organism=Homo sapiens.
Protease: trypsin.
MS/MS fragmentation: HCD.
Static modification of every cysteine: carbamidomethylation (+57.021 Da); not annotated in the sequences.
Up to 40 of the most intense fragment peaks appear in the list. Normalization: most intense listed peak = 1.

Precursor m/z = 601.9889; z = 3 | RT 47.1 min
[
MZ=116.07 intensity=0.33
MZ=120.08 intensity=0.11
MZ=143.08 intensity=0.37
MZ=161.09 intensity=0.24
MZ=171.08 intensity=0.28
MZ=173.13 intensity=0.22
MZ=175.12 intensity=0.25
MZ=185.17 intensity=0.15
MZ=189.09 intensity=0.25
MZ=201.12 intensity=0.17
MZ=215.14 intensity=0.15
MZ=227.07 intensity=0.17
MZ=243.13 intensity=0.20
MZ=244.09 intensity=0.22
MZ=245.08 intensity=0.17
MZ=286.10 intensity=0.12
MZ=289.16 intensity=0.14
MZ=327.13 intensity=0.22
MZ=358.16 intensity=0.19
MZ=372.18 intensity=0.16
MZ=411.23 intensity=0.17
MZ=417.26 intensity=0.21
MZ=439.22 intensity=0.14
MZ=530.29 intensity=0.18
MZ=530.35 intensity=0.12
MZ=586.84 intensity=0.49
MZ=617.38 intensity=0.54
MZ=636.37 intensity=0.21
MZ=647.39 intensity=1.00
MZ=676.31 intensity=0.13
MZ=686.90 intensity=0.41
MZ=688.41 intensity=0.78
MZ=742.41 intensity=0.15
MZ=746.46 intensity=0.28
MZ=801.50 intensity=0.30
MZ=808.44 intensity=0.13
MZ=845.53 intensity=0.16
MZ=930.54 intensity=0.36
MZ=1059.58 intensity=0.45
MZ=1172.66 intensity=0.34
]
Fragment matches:
161.09	a2
171.08	b2-H2O
173.13	TV-CO internal
175.12	y1
189.09	b2
201.12	TV internal
215.14	LE-CO internal
243.13	LE internal
244.09	DQ internal
286.10	b3-H2O
289.16	y2
372.18	LEE internal
417.26	y3
530.29	y9++
586.84	y10++
617.38	y5
636.37	y11++
686.90	y12++
688.41	y6
742.41	y13-NH3++
801.50	y7
808.44	y14++
930.54	y8
1059.58	y9
1172.66	y10
Candidate: STDQTVLEELASIKNR
Reliability: confident
Molecular formula: C75H130N22O29
Calculated mass: 1802.9374 Da
Precursor mass error: +4.1 ppm
Bond coverage: 12 of 15
From protein: Ran-binding protein 9 (RANBP9, Q96S59)
Position in protein: 392-407
Neutral mass: 1802.945 Da
Stretches of unproven order: S1-T2, D3-Q4, S12-I13